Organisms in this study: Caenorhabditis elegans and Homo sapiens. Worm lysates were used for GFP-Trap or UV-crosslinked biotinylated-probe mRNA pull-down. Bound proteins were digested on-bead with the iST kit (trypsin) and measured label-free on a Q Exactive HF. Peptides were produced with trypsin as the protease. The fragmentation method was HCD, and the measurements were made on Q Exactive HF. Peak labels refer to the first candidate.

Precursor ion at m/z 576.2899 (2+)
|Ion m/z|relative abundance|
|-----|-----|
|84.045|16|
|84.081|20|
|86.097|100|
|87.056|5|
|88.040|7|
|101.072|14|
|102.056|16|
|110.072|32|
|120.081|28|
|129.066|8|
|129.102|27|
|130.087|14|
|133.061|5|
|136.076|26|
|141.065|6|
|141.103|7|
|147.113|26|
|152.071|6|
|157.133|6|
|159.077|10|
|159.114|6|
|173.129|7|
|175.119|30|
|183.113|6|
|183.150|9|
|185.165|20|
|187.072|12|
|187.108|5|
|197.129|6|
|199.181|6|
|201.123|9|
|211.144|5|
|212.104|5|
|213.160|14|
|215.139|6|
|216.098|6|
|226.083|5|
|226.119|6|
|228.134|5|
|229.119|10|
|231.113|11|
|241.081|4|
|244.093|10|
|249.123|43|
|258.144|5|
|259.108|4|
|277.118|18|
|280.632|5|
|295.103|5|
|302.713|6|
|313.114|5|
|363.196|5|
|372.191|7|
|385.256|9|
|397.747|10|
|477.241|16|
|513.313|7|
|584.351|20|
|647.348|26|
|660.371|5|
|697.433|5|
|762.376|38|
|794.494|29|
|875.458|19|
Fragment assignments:
| m/z | ion |
|---|---|
| 84.05 | E-H2O immonium |
| 86.10 | L/I immonium |
| 87.06 | N immonium |
| 88.04 | D immonium |
| 102.06 | a1 |
| 120.08 | F immonium |
| 159.08 | internal DA-CO |
| 175.12 | y1 |
| 187.07 | internal DA |
| 201.12 | internal ID-CO |
| 229.12 | internal ID |
| 249.12 | a2 |
| 259.11 | b2-H2O |
| 277.12 | b2 |
| 363.20 | y3 |
| 372.19 | b3-H2O |
| 477.24 | y4 |
| 647.35 | y6 |
| 762.38 | y7 |
| 875.46 | y8 |
First choice: EFIDAVNSTR
Reliability: 0.99
Molecular formula: C49H78N14O18 | Precursor mass error: +2.9 ppm | Backbone bonds with an ion: 6 of 9 | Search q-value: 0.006 | Taxon: Caenorhabditis elegans